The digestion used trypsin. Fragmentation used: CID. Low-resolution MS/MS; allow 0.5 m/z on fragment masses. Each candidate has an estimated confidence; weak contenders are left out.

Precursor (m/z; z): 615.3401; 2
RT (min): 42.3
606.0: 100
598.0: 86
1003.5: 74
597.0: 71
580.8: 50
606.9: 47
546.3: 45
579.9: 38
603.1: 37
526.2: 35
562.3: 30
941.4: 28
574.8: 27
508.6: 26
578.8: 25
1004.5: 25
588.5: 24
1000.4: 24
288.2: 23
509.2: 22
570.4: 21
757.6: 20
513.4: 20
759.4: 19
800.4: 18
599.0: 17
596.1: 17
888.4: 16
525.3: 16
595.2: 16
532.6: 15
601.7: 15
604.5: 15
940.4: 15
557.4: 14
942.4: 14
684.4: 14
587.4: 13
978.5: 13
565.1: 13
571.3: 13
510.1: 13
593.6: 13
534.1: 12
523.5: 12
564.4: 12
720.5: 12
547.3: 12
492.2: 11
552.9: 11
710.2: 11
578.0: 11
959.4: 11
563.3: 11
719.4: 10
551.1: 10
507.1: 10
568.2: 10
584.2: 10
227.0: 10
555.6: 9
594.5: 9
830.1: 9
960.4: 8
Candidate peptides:
1) LIDENVSAQLK (good, 90%)
Modified residues: none
Theoretical neutral mass: 1228.6663 Da
Bonds covered: 4 of 10
Measured neutral mass: 1228.666 Da
Peaks accounted for: 227.0 b2, 546.3 y5, 547.3 y5+i, 568.2 b5-NH3, 606.0 p-H2O(2+), 684.4 b6, 759.4 y7, 888.4 y8, 1003.5 y9, 1004.5 y9+i